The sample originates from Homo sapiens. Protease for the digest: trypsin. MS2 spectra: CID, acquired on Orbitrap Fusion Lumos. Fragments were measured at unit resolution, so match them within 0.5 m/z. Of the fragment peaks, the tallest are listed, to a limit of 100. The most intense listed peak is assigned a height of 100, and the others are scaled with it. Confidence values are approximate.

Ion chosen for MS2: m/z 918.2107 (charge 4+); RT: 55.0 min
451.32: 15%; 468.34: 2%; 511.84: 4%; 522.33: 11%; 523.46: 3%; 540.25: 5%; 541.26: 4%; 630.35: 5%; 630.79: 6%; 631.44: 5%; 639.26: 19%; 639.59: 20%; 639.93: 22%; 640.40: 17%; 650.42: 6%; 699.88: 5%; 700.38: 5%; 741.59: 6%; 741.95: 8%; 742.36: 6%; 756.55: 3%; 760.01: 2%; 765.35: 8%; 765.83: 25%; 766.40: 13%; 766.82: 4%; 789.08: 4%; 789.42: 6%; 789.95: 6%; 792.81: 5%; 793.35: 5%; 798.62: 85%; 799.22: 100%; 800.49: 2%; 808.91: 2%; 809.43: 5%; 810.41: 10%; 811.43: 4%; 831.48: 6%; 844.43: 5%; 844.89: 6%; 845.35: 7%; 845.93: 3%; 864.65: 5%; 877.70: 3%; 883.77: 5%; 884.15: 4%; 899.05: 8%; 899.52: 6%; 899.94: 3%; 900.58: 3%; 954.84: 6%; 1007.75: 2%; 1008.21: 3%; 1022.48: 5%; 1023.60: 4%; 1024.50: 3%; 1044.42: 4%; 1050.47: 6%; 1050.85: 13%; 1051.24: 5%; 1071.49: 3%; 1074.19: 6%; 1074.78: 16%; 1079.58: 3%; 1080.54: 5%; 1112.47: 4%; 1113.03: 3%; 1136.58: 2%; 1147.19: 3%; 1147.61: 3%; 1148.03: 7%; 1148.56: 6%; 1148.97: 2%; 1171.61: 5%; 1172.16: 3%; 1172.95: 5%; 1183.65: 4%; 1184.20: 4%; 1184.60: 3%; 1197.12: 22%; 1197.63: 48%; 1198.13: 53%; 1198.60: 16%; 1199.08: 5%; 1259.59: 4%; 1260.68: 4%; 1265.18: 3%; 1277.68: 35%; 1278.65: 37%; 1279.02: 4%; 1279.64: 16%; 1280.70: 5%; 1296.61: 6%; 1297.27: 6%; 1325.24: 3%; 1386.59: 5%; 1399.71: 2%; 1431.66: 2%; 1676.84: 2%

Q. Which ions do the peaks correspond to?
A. 451.32 = y1 +K[+304.2071], 522.33 = y2 +A, 650.42 = y3 +Q, 810.41 = y4 +C[+57.0215], 1022.48 = y6 +PD, 1079.58 = y7 +G, 1277.68 = y9 +PT, 639.59 = y9 2+, 1147.61 = b16 2+, 765.83 = b16 3+, 1197.12 = b17 2+ +V, 798.62 = b17 3+, 1259.59 = y9-H2O, 523.46 = y2 isotope, 811.43 = y4 isotope

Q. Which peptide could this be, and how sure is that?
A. [+304.2071]-SSEK[+304.2071]NEDFAAHPGEDAVPTGPDC[+57.0215]QAK[+304.2071] - 0.99

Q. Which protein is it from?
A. A-kinase anchor protein 12 (AKAP12, Q02952), residues 1457 to 1482.

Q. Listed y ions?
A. y1, y2, y3, y4, y6, y7 and y9.

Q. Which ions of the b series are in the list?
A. b16 and b17.